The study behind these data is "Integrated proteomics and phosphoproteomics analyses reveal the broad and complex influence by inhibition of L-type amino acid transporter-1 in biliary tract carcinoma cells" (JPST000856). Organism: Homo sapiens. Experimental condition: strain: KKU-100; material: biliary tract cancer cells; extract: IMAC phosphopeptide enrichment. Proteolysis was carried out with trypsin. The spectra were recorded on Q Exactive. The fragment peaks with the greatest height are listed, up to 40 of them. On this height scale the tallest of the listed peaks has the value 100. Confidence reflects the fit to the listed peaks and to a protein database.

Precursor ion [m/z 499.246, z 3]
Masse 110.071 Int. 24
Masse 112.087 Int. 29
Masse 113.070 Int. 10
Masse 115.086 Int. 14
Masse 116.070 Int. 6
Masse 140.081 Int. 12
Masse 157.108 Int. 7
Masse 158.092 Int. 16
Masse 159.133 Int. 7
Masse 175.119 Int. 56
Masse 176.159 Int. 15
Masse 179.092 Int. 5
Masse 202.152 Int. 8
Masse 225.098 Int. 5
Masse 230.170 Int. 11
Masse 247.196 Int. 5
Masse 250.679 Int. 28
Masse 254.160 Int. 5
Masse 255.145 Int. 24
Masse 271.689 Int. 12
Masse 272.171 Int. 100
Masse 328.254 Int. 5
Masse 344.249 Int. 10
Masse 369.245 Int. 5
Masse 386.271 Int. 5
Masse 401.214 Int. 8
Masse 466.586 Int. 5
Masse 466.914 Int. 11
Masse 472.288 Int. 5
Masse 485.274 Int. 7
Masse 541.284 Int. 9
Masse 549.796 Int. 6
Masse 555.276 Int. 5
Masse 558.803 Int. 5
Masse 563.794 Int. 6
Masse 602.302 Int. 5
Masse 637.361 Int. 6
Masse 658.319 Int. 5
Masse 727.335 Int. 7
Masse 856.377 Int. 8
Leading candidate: [TMT6plex]-RRES[Phospho]QEEPR 99%
Share of listed intensity explained: 58%; Backbone bonds with an ion: 6 of 8; Protein: Epidermal growth factor receptor kinase substrate 8-like protein 2 (EPS8L2, Q9H6S3); Position in protein: 237-245; Organism: Homo sapiens; Measured neutral mass: 1494.716 Da; Residues the ladder does not order: E3-S4, Q5-E6
Identified fragments:
Masse 110.071 Int. 24 "?"
Masse 112.087 Int. 29 "R-NH3 immonium"
Masse 113.070 Int. 10 "?"
Masse 115.086 Int. 14 "?"
Masse 116.070 Int. 6 "?"
Masse 140.081 Int. 12 "?"
Masse 157.108 Int. 7 "y1-H2O"
Masse 158.092 Int. 16 "y1-NH3"
Masse 159.133 Int. 7 "?"
Masse 175.119 Int. 56 "y1"
Masse 176.159 Int. 15 "?"
Masse 179.092 Int. 5 "?"
Masse 202.152 Int. 8 "?"
Masse 225.098 Int. 5 "?"
Masse 230.170 Int. 11 "cleaved tag"
Masse 247.196 Int. 5 "?"
Masse 250.679 Int. 28 "?"
Masse 254.160 Int. 5 "y2-H2O"
Masse 255.145 Int. 24 "y2-NH3"
Masse 271.689 Int. 12 "b2++"
Masse 272.171 Int. 100 "y2"
Masse 328.254 Int. 5 "?"
Masse 344.249 Int. 10 "?"
Masse 369.245 Int. 5 "?"
Masse 386.271 Int. 5 "b1"
Masse 401.214 Int. 8 "y3"
Masse 466.586 Int. 5 "prec-H3PO4+++"
Masse 466.914 Int. 11 "?"
Masse 472.288 Int. 5 "?"
Masse 485.274 Int. 7 "?"
Masse 541.284 Int. 9 "?"
Masse 549.796 Int. 6 "?"
Masse 555.276 Int. 5 "?"
Masse 558.803 Int. 5 "?"
Masse 563.794 Int. 6 "b7-H3PO4++"
Masse 602.302 Int. 5 "?"
Masse 637.361 Int. 6 "?"
Masse 658.319 Int. 5 "y5"
Masse 727.335 Int. 7 "y6-H3PO4"
Masse 856.377 Int. 8 "y7-H3PO4"